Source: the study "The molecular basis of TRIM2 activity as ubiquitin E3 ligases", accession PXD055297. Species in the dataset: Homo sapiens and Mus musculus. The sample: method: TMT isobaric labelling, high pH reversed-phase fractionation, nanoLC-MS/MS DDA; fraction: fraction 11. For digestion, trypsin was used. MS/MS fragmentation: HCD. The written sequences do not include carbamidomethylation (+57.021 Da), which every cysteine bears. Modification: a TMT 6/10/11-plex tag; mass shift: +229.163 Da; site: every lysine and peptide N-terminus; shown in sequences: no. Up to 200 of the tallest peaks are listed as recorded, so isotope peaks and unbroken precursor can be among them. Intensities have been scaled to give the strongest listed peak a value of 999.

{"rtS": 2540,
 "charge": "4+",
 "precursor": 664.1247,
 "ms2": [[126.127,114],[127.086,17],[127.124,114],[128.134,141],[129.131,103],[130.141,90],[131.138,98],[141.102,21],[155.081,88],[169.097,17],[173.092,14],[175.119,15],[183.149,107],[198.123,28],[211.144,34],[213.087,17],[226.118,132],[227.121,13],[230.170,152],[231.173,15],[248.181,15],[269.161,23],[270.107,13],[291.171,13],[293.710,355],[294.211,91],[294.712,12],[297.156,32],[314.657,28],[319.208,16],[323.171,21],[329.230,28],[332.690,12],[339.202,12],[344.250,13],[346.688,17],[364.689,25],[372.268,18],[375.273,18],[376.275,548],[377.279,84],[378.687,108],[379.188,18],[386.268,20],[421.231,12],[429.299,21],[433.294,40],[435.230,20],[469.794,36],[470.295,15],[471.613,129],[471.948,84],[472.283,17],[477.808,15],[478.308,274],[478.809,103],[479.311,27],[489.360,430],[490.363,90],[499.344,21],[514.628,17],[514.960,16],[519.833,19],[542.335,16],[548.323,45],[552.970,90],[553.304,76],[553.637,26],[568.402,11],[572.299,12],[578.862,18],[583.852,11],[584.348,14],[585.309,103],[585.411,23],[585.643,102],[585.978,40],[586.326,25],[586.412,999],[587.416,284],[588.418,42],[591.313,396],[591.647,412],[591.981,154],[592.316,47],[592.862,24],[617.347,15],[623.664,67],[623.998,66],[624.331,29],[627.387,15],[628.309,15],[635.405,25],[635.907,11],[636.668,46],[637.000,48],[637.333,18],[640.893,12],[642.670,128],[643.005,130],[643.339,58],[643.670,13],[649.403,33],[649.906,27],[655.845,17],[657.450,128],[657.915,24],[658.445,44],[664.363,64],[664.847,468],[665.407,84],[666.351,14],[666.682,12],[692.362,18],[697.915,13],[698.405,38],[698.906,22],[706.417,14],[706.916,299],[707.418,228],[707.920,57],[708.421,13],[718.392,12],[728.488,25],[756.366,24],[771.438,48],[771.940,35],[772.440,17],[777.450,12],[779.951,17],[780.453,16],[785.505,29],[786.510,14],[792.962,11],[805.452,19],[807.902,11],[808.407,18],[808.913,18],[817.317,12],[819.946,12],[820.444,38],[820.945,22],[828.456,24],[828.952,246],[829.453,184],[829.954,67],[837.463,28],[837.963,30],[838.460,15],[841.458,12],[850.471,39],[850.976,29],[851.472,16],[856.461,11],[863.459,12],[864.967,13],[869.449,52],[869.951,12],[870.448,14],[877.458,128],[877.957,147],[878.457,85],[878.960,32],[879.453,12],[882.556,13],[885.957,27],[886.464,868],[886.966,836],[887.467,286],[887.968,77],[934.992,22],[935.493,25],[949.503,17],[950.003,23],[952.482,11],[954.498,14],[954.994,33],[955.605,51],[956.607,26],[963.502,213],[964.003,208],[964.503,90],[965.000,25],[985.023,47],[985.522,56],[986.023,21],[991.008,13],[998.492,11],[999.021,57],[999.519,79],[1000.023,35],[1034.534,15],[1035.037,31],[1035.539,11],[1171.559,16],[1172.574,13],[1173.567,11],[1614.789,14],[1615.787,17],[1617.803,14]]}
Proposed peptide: RKPDQTLDEDDPGAAPLK
Confidence: very strong
Other candidates: n/a
Calculated mass: 2652.4691 Da
Intensity explained: 82%
Bond coverage: 16 of 17
Protein: Basigin (Bsg, P18572)
Neutral mass: 2652.470 Da
Stretches of unproven order: P3-D4
Fragment assignments:
ion	m/z
tag reporter	126.127
int(PG-CO)	127.086
tag reporter	127.124
tag reporter	128.134
tag reporter	129.131
tag reporter	130.141
tag reporter	131.138
int(AP-CO)	141.102
int(PG)	155.081
int(AP)	169.097
int(PL-CO)	183.149
int(PL)	211.144
int(PD)	213.087
int(PGA)	226.118
int(PGA) 13C	227.121
tag ion	230.170
tag ion 13C	231.173
int(DPG)	270.107
y3^2	293.710
y3^2 13C	294.211
y3^2 13C2	294.712
int(PGAA)	297.156
b4^3	319.208
y4^2	329.230
b2^2	372.268
y1	376.275
y1 13C	377.279
b1	386.268
b4-NH3^2	469.794
b4-NH3^2 13C	470.295
b8^3	471.613
b8^3 13C	471.948
b8^3 13C2	472.283
b4^2	478.308
b4^2 13C	478.809
b4^2 13C2	479.311
y2	489.360
y2 13C	490.363
b9^3	514.628
b9^3 13C	514.960
b5^2	542.335
b10^3	552.970
b10^3 13C	553.304
b10^3 13C2	553.637
y3-H2O	568.402
b6-H2O^2	583.852
b6-NH3^2	584.348
y3	586.412
y3 13C	587.416
y3 13C2	588.418
b11^3	591.313
b11^3 13C	591.647
b11^3 13C2	591.981
b11^3 13C3	592.316
b6^2	592.862
b12^3	623.664
b12^3 13C	623.998
b12^3 13C2	624.331
b7-NH3^2	640.893
b13^3	642.670
b13^3 13C	643.005
b13^3 13C2	643.339
b13^3 13C3	643.670
b7^2	649.403
b7^2 13C	649.906
y4	657.450
b14^3	666.351
b14^3 13C	666.682
b8-H2O^2	697.915
b8-NH3^2	698.405
b8-NH3^2 13C	698.906
b8^2	706.916
b8^2 13C	707.418
b8^2 13C2	707.920
b8^2 13C3	708.421
y5	728.488
b9^2	771.438
b9^2 13C	771.940
b9^2 13C2	772.440
y6	785.505
y6 13C	786.510
b10-H2O^2	819.946
b10-NH3^2	820.444
b10-NH3^2 13C	820.945
b10^2	828.952
b10^2 13C	829.453
b10^2 13C2	829.954
b11-H2O^2	877.458
b11-H2O^2 13C	877.957
b11-H2O^2 13C2	878.457
b11-H2O^2 13C3	878.960
y7	882.556
b11^2	886.464
b11^2 13C	886.966
b11^2 13C2	887.467
b11^2 13C3	887.968
b12^2	934.992
b12^2 13C	935.493
b13-H2O^2	954.498
b13-NH3^2	954.994
b4	955.605
b4 13C	956.607
b13^2	963.502
b13^2 13C	964.003
b13^2 13C2	964.503
b13^2 13C3	965.000
b14^2	999.021
b14^2 13C	999.519
b14^2 13C2	1000.023
b15^2	1034.534
b15^2 13C	1035.037
b15^2 13C2	1035.539